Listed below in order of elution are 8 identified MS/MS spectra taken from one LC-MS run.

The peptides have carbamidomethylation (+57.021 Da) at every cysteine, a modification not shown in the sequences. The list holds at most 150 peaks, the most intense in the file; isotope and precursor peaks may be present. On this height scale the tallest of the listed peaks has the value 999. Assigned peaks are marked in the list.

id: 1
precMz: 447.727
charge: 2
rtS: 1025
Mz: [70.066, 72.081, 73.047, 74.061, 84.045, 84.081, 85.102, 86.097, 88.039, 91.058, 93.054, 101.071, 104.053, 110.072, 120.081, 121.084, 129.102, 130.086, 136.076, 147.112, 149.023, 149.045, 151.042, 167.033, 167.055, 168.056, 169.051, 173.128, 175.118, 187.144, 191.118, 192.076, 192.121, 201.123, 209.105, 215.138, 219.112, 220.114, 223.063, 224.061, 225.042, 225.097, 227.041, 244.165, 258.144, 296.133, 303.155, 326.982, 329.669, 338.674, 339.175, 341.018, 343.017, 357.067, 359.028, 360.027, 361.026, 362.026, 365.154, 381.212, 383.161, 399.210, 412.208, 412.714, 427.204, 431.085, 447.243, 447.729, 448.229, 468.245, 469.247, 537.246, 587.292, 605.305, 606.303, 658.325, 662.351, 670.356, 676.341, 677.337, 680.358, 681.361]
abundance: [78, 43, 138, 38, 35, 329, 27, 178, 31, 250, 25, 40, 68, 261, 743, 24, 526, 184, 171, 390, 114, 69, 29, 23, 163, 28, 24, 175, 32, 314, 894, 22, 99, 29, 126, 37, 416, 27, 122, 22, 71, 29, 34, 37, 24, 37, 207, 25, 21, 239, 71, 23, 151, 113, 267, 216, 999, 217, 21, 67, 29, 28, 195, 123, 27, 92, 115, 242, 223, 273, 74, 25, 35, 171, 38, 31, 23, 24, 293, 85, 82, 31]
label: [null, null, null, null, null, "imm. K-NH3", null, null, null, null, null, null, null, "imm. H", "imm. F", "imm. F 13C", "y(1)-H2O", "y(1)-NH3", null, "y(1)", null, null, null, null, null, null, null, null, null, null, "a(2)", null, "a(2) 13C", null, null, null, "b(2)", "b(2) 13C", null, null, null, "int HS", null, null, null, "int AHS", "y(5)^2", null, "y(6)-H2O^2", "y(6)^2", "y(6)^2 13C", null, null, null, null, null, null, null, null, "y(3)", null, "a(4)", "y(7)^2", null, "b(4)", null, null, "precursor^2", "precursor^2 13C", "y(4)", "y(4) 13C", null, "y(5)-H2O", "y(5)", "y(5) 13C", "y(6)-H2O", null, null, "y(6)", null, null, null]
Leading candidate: AFAHSSFK
How sure: high, 99%
Molecular formula: C42H59N11O11

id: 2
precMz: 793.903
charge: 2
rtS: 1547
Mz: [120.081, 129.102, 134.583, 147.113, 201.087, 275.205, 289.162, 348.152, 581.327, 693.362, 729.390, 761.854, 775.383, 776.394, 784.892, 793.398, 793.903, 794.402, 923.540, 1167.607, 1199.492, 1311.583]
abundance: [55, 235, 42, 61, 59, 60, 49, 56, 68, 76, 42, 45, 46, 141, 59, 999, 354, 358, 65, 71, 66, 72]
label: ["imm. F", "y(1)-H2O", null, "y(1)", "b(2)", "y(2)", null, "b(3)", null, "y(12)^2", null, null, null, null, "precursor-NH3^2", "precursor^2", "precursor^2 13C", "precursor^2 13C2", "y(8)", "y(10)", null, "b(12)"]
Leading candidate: AEFADEHNVANLKK at M+1
How sure: fairly high, 90%
Molecular formula: C69H108N20O23

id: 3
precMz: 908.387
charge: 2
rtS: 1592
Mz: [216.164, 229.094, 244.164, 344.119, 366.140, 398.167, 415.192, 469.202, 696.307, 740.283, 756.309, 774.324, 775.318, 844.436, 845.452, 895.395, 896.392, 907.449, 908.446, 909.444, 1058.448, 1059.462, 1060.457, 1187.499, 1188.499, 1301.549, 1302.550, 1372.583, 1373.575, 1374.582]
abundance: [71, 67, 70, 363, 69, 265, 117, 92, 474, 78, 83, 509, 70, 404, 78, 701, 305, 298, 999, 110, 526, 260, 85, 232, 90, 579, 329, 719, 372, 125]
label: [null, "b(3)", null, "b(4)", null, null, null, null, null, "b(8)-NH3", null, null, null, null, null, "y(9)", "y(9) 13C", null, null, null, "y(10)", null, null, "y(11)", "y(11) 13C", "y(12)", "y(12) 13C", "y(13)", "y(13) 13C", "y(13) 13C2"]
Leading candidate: GGNDVANEYGCSNSSGVK at M+1
How sure: fairly high, 90%
Molecular formula: C71H111N23O31S

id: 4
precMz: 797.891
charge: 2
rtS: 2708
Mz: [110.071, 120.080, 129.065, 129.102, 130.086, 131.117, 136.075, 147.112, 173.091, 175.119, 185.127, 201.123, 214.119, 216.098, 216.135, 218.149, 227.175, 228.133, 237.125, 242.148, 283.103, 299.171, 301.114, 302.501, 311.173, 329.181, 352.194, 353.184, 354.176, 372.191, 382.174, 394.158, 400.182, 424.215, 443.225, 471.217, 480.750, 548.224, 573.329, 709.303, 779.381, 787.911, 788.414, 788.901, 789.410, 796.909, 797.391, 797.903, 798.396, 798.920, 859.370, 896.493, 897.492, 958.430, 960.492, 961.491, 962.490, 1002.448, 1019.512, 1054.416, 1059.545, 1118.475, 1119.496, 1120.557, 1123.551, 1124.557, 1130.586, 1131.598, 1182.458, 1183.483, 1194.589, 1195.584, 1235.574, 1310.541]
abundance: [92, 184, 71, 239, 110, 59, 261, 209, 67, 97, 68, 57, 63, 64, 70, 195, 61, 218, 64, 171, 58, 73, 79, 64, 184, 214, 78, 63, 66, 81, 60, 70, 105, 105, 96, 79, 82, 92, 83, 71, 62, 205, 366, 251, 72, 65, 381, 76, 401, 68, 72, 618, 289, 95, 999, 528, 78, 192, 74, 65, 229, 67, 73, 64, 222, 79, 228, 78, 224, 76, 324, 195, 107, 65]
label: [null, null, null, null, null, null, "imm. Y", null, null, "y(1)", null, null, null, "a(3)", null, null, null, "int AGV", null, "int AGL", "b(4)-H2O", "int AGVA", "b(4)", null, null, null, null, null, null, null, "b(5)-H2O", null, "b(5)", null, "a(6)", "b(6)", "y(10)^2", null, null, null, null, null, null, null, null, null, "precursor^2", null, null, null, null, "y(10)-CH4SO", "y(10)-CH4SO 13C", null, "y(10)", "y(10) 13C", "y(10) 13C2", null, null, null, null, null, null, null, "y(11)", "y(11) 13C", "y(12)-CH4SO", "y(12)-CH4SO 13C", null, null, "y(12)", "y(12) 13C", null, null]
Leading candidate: GDAGVAYPATM[+15.9949]AGAGLR at M+1
How sure: fairly high, 85%
Not ruled out: other (very low, 15%)
Molecular formula: C67H108N20O23S

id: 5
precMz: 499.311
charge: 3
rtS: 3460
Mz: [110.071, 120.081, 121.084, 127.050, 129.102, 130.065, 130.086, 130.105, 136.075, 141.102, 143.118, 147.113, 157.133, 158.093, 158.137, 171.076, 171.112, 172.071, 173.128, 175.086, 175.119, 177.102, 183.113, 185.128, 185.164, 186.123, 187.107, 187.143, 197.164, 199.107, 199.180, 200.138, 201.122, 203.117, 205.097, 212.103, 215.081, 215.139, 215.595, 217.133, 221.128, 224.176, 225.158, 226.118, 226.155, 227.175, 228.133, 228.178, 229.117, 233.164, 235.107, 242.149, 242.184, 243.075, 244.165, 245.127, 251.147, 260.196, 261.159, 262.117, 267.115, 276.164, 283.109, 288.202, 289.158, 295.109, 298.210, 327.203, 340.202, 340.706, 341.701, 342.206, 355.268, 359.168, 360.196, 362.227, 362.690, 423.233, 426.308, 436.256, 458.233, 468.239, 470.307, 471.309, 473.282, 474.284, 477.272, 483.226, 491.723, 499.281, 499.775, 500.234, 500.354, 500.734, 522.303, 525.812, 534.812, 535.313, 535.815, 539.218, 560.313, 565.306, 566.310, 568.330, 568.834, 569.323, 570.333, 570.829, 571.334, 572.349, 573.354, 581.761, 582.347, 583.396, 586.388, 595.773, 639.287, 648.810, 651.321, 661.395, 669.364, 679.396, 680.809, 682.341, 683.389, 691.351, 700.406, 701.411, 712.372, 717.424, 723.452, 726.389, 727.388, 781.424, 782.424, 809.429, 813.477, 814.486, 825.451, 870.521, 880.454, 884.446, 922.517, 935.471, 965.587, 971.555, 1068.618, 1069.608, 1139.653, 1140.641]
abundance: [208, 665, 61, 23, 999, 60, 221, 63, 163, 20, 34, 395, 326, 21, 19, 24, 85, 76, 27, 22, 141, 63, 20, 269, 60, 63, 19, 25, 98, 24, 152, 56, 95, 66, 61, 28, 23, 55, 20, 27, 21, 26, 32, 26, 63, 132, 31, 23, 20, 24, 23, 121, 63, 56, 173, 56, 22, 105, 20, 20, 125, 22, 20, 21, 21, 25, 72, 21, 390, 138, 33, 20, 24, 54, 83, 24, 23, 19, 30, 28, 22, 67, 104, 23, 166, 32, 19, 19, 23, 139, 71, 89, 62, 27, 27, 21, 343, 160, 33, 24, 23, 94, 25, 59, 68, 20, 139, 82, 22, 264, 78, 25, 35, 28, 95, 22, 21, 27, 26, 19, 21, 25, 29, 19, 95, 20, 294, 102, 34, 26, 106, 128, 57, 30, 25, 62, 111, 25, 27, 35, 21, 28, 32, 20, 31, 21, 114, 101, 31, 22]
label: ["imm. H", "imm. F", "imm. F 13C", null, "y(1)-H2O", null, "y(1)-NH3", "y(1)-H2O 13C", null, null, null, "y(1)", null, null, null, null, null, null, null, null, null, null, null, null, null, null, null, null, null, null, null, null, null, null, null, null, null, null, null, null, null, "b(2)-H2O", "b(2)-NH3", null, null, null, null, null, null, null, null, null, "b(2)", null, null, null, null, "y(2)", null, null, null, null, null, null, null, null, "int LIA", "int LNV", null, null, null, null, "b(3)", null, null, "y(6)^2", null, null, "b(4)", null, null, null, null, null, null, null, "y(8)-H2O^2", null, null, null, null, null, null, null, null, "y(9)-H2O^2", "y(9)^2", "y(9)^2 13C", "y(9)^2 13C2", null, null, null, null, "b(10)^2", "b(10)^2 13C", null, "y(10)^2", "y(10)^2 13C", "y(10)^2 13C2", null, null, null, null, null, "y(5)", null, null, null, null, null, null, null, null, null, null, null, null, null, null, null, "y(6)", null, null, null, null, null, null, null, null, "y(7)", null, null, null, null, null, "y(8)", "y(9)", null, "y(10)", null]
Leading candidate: KLIAPTFHLNVLK at M+2
How sure: fairly high, 90%
Not ruled out: KIIAPTFHLNVLK at M+2 (very low, 5%)
Leucine and isoleucine cannot be told apart here.
Molecular formula: C72H120N18O16

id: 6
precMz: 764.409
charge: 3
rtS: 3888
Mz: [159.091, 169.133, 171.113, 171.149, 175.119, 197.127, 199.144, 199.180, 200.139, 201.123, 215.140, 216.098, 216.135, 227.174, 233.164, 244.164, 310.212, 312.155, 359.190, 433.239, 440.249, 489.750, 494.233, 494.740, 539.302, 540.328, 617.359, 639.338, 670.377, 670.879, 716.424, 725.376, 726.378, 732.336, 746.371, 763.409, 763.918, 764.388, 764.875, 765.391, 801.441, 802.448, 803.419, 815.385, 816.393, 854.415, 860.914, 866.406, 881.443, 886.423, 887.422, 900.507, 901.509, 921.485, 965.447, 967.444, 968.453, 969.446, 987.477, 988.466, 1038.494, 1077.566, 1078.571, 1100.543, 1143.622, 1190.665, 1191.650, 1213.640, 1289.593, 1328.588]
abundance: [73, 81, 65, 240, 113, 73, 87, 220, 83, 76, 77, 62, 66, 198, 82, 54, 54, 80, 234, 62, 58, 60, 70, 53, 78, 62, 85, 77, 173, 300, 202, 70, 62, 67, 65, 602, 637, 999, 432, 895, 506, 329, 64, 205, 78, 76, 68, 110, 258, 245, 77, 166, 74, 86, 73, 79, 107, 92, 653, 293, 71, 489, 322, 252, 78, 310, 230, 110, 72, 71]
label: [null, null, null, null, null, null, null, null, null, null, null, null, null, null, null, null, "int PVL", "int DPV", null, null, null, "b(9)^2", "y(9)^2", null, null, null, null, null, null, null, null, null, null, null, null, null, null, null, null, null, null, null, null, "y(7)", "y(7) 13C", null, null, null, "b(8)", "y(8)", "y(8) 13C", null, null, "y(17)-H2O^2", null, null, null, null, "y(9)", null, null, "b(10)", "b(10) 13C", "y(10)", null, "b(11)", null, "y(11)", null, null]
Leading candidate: ALVFHPTDPVLITASDDHTLK at M+1
How sure: fairly high, 90%
Molecular formula: C104H164N26O32

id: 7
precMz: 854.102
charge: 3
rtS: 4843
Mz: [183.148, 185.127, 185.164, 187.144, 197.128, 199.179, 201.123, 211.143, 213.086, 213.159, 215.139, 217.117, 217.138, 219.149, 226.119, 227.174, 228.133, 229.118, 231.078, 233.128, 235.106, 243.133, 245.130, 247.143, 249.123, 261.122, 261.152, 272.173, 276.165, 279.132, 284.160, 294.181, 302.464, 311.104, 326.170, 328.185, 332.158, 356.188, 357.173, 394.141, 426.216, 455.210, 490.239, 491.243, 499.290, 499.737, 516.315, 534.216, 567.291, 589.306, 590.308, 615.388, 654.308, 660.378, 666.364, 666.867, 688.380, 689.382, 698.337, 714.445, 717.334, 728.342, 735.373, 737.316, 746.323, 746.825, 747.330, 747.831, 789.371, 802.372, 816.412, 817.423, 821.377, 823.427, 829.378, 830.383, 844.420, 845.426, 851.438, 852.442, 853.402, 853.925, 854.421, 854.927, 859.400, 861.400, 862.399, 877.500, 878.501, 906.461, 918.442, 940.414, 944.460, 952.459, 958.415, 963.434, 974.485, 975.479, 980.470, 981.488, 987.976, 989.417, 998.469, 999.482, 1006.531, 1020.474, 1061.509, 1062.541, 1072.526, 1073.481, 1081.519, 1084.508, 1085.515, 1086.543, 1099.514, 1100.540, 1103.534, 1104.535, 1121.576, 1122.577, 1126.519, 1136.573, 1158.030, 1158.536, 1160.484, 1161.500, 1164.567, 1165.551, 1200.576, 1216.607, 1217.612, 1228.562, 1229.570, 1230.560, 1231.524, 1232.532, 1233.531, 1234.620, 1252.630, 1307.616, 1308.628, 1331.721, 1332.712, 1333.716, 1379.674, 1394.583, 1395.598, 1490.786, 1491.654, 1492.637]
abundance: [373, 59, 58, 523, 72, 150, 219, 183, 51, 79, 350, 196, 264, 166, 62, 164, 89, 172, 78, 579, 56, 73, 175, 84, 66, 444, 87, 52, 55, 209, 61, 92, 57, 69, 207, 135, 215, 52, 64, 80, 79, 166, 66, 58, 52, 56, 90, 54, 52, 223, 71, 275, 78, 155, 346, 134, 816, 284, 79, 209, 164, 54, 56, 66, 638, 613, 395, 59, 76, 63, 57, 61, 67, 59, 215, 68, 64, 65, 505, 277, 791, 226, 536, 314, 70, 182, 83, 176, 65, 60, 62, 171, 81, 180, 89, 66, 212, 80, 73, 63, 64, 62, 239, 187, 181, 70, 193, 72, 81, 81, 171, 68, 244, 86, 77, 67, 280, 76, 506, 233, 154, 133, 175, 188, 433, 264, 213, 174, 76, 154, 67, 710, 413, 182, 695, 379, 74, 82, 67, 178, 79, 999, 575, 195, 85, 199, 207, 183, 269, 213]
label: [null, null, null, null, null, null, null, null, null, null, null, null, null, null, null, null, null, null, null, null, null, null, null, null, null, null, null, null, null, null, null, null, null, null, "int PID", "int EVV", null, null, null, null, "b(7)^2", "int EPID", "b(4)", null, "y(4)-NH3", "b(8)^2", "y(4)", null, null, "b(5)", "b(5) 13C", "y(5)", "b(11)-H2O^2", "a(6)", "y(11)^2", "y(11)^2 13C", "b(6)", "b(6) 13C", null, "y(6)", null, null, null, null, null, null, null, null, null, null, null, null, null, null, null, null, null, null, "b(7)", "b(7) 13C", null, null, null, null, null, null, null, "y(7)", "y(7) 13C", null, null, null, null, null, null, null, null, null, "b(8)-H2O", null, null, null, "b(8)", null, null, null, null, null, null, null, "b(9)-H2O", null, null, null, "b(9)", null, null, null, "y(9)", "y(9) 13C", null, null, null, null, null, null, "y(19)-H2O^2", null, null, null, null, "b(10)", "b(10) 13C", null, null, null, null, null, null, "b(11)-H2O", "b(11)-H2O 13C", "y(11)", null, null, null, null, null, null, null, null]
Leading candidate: RGFEVVYM[+15.9949]TEPIDEYVVQQLK at M+1
How sure: high, 99%
Molecular formula: C116H179N27O36S

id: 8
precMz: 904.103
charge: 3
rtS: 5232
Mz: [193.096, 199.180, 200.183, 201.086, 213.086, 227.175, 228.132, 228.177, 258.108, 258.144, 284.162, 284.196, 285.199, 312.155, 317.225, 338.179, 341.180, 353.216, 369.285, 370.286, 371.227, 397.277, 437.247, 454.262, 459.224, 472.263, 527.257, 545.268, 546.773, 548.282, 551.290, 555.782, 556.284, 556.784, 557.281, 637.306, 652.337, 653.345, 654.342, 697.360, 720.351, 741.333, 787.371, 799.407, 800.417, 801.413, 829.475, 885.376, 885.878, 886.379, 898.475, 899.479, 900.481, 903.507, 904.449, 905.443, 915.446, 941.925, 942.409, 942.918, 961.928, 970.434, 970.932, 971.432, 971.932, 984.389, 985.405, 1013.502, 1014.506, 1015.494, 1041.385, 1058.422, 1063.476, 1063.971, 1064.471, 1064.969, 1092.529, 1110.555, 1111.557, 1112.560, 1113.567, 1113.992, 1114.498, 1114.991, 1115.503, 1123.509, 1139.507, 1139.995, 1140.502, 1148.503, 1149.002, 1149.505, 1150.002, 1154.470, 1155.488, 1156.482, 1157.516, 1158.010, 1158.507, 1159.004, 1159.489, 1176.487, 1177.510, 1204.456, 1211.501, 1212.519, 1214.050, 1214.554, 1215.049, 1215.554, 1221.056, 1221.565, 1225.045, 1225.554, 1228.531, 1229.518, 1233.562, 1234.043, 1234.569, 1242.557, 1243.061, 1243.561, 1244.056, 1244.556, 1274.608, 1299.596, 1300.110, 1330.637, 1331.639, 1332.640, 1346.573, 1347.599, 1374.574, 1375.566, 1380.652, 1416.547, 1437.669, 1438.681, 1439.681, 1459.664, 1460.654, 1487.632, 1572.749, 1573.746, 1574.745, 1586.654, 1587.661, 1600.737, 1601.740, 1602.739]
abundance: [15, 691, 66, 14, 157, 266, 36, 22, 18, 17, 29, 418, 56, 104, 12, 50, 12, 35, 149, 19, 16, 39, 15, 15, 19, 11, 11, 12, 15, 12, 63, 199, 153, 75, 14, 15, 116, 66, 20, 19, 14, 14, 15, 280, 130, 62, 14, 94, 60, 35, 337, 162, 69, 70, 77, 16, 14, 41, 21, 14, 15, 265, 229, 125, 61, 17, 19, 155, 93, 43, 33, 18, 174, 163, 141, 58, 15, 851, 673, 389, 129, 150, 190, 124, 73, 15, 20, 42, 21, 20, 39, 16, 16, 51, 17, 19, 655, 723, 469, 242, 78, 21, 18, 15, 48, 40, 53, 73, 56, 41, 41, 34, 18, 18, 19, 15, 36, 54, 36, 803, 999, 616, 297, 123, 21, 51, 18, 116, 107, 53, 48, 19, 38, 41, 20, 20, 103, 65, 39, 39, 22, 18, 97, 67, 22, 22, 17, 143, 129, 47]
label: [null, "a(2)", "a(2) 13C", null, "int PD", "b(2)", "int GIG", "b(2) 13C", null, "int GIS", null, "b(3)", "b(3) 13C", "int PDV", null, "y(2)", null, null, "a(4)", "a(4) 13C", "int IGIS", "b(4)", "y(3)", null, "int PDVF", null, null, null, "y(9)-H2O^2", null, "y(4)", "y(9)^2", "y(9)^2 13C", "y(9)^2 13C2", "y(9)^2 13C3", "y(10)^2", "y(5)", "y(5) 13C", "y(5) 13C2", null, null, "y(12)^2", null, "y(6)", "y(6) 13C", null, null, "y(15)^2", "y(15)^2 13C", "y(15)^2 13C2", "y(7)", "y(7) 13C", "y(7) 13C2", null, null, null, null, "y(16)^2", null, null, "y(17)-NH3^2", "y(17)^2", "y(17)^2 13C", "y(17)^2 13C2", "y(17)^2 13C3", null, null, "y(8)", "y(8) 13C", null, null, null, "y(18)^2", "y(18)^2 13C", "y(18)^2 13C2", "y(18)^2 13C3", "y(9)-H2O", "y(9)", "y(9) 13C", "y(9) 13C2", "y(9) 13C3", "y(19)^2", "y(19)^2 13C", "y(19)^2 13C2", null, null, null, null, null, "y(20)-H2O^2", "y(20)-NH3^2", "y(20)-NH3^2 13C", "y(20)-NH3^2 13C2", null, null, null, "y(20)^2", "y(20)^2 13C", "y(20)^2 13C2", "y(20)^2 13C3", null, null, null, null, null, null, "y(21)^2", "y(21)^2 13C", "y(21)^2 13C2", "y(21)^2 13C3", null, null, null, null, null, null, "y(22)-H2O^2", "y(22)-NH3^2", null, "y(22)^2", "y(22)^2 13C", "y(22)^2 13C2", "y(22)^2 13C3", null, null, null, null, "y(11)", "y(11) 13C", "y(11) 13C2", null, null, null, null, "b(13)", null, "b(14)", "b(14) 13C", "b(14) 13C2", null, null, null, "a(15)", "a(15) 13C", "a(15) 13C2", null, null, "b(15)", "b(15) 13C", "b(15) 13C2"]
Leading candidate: LIGISTWGIGCAEGYPDVFTNVYR with a sodium ion in place of a proton (+21.982 Da); the site is not settled
How sure: fairly high, 90%

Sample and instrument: Biological source: Nasonia vitripennis. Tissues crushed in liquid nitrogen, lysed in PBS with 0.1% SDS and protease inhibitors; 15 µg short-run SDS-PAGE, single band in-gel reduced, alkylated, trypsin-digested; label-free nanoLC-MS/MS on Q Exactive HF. The enzyme used for digestion was trypsin. Note that the instrument was Q Exactive HF.